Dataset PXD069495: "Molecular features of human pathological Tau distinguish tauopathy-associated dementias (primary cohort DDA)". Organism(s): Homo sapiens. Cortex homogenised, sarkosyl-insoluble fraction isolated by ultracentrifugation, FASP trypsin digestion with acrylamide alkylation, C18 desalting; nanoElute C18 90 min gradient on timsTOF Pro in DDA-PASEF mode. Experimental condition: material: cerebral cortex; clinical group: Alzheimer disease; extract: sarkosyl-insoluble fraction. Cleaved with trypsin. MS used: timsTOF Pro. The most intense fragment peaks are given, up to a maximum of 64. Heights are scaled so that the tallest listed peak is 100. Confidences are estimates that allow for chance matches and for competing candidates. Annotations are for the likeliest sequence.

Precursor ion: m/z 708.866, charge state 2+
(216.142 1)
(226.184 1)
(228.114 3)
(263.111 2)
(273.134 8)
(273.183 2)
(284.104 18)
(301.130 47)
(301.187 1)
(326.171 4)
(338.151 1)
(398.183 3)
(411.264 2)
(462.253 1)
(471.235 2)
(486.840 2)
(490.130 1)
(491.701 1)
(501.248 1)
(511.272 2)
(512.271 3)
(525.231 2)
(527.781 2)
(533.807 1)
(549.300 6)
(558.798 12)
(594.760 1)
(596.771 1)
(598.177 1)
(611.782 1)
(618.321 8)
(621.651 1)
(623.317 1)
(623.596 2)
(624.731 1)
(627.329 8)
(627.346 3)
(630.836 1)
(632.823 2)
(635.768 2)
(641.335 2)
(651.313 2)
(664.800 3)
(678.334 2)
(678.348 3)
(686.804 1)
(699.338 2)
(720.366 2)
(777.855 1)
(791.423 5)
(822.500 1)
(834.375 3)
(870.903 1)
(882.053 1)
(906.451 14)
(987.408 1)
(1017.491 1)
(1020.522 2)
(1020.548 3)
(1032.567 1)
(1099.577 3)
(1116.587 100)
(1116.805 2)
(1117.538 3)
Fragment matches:
mz,ion
273.134,a2
301.130,b2
326.171,internal PID
398.183,b3
511.272,b4
549.300,y5
558.798,y10++
618.321,y11-H2O++
627.329,y11++
678.348,y6
791.423,y7
906.451,y8
1099.577,y10-NH3
1116.587,y10
Peptide: YHPIDIETSVSR
Confidence: 0.99
Modified residues: none
Elemental formula: C62H97N17O21
Calculated monoisotopic mass: 1415.7045 Da
Intensity explained: 68%
Bonds covered: 7 of 11
From protein: Disco-interacting protein 2 homolog B (DIP2B, Q9P265)
Residues: 1474-1485
Protein's organism: Homo sapiens
Order not shown by the fragments: T8-R12